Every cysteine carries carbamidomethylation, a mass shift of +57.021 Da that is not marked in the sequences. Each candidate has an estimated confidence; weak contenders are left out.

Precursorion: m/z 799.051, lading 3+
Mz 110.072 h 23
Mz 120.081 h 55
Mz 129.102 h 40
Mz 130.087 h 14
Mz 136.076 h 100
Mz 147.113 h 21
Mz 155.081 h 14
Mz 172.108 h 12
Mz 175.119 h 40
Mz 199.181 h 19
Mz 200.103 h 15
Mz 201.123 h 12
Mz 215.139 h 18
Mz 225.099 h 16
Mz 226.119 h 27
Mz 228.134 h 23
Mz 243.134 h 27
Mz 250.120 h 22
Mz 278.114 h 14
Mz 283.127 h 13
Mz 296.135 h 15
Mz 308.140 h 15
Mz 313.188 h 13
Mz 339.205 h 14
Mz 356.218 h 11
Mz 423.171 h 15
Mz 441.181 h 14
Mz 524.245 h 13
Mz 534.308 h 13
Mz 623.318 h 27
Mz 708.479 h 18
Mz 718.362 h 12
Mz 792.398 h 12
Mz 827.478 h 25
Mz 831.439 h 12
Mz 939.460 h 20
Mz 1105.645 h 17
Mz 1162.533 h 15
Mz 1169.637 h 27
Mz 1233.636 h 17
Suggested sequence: SHALDVFDNYPQLLM(ox)EM(ox)ALR
ID confidence: highly likely, 90%
Mods: oxidation on M15 and oxidation on M17
Monoisotopic mass: 2394.1348 Da
Explained intensity: 44%
Cleavages seen: 6 of 19
Precursor neutral mass: 2394.131 Da
Interpreted peaks: {"y1": 175.119, "y10": 1233.636, "b2": 225.099, "b3": 296.135, "b5": 524.245, "b6": 623.318, "b10": 1162.533, "y7-CH4SO": 831.439, "y10-CH4SO": 1169.637, "int PQL": 339.205, "imm H": 110.072, "imm F": 120.081, "imm Y": 136.076}

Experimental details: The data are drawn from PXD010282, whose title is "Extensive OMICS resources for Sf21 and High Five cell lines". The study covers Spodoptera frugiperda and Trichoplusia ni. Sample details: strain: Sf21; material: cells; extract: tryptic peptides, high pH reversed-phase prefractionated; method: MaxQuant Andromeda peak list, HCD FTMS. Proteins were subjected to digestion with trypsin. Note that fragments of known charge are reported as if singly charged.